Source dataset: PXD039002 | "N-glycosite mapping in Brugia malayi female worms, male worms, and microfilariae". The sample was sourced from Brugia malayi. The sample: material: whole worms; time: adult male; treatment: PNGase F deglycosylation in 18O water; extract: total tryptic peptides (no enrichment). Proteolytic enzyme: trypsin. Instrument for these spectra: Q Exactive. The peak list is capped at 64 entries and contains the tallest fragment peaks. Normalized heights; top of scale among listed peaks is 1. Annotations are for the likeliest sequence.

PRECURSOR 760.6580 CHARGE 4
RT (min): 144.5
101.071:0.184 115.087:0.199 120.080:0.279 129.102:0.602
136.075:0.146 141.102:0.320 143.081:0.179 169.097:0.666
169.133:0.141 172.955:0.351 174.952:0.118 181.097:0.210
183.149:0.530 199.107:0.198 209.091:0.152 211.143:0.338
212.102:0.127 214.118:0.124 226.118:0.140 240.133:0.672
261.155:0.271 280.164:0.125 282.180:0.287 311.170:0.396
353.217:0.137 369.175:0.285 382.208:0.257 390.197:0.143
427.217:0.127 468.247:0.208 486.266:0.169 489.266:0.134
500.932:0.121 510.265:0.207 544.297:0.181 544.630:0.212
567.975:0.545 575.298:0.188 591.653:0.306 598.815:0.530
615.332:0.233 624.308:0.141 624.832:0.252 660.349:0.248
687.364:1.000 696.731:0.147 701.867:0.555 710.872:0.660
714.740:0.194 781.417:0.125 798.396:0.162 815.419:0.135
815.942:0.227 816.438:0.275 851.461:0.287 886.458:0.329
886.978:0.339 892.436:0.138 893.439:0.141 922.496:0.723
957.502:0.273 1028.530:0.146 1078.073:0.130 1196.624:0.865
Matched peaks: y2 (261.155), y3 (390.197), y4 (489.266), y6 (687.364), y7 (815.419), y8 (886.458), y9 (957.502), y10 (1028.530), y12 (1196.624), y12^2 (598.815), b4 (486.266), b7 (781.417), b11^2 (575.298), b12^2 (624.832), b13^2 (660.349), b14^2 (710.872), b16^2 (815.942), b16^3 (544.297), b17^2 (851.461), b17^3 (567.975), b18^2 (886.978), b18^3 (591.653), b19^2 (922.496), b19^3 (615.332), y1-H2O (129.102), y7-NH3 (798.396), b2-NH3 (226.118), b7-H2O^2 (382.208), b14-H2O^2 (701.867), int AA-CO (115.087), int AP-CO (141.102), int AA (143.081), int AP (169.097), int PT-H2O (181.097), int PI-CO (183.149), int PT (199.107), int PI (211.143), int AAA (214.118), int AAP (240.133), int PIA (282.180), int AAAP (311.170), int PIAA (353.217), int PVGD (369.175), int PTVE (427.217), int PVGDV (468.247), int PAAAAQ (510.265), Q immonium (101.071), b16^3 isotope (544.630), b16^2 isotope (816.438)
Assignment: KNDKPPTPVGDVATPIAAAPAAAAQPTVENK (near certain)
Elemental formula: C133H219N37O44; Precursor neutral mass: 3038.603 Da